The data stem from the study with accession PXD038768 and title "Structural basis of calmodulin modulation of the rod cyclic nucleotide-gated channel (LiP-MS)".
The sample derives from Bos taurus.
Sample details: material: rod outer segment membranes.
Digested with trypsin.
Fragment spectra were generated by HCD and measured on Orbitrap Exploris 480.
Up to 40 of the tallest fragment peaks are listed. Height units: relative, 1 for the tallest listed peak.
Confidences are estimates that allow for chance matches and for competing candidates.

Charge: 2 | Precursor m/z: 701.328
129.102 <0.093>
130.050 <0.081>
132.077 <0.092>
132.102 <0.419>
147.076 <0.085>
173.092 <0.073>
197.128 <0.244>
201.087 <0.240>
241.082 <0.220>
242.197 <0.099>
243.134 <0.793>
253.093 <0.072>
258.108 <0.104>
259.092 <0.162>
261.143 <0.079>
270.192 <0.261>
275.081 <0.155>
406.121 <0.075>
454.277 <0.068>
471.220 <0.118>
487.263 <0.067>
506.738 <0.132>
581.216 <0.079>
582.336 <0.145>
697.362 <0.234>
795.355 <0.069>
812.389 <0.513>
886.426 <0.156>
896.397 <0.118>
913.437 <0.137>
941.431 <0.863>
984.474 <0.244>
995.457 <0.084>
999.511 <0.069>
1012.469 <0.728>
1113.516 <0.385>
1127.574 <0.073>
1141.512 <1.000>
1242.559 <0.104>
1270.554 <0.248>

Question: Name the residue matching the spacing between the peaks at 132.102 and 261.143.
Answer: The gap amounts to 129.041; the matching residue is glutamate (E) at residue mass 129.043.

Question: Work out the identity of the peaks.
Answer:
| m/z | ion |
|---|---|
| 132.102 | y1 +L |
| 261.143 | y2 +E |
| 270.192 | b2 +RL |
| 454.277 | b4 +PS |
| 582.336 | b5 +Q |
| 697.362 | b6 +D |
| 812.389 | b7 +D |
| 941.431 | b8 +E |
| 471.220 | b8^2 |
| 1012.469 | b9 +A |
| 506.738 | b9^2 |
| 1141.512 | b10 +E |
| 1270.554 | b11 +E |
| 243.134 | y2-H2O |
| 242.197 | a2 |
| 913.437 | a8 |
| 984.474 | a9 |
| 1113.516 | a10 |
| 1242.559 | a11 |
| 173.092 | internal EA-CO |
| 201.087 | internal EA |
| 241.082 | internal EE-H2O |
| 259.092 | internal EE |

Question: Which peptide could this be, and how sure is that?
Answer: RLPSQDDEAEEL (confident)

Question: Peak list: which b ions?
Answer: b2, b4, b5, b6, b7, b8, b9, b10 and b11.

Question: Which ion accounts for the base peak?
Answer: m/z 1141.512 is due to b10, that is, the first 10 residues (RLPSQDDEAE), charge 1+.

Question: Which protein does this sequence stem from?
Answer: Cyclic nucleotide-gated channel beta-1 (CNGB1, Q28181), residues 628 to 639; number of other genes with the same peptide: 1.